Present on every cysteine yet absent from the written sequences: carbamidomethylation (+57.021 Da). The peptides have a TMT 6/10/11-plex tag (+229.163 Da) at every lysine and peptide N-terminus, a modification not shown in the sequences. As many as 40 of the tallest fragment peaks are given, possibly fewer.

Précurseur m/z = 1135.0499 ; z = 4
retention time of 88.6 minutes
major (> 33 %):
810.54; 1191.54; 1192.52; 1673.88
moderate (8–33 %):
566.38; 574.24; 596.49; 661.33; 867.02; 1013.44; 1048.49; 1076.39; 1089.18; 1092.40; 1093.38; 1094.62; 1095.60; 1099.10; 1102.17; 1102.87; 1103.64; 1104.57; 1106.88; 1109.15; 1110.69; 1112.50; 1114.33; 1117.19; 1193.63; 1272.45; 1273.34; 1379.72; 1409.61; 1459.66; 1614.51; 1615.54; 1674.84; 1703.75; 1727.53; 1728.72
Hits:
- SESGEEMLVPFQDTPVEVEQNTELPDYLPEDESPTK	very likely, 90%
Modified residues: only the fixed ones
Chemical formula: C192[13C]8H308N42[15N]2O73S
Calculated monoisotopic mass: 4536.1671 Da
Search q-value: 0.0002
From protein: Armadillo repeat-containing protein 1 (ARMC1, F1RTB0)
Residues: 214-249
Taxon: Sus scrofa
Observed mass: 4536.170 Da
Order taken from the database: S1-L8, P10-T14, P15-E23, P25-L28, P29-E32, P34-K36
Assignments:
574.24 → y3
661.33 → y4
566.38 → y8^2+
810.54 → y12^2+
867.02 → y13^2+
1379.72 → y22^2+
1673.88 → y27^2+
1092.40 → b8
1191.54 → b9
1459.66 → b24^2+
1703.75 → b28^2+
1093.38 → b18-H2O^2+
1102.87 → b18^2+ or y17^2+
1192.52 → b9 iso1

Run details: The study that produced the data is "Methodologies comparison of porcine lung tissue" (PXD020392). Species sampled: Sus scrofa domesticus. Recorded for this sample: material: lung tissue; tmt mix: control and hydrogen sulfide inhalation lung samples; fraction: fraction 4. Digestion of the proteins employed trypsin. Spectra were recorded on Orbitrap Fusion Lumos using CID fragmentation. Fragment masses are of low resolution, good to about 0.5 m/z.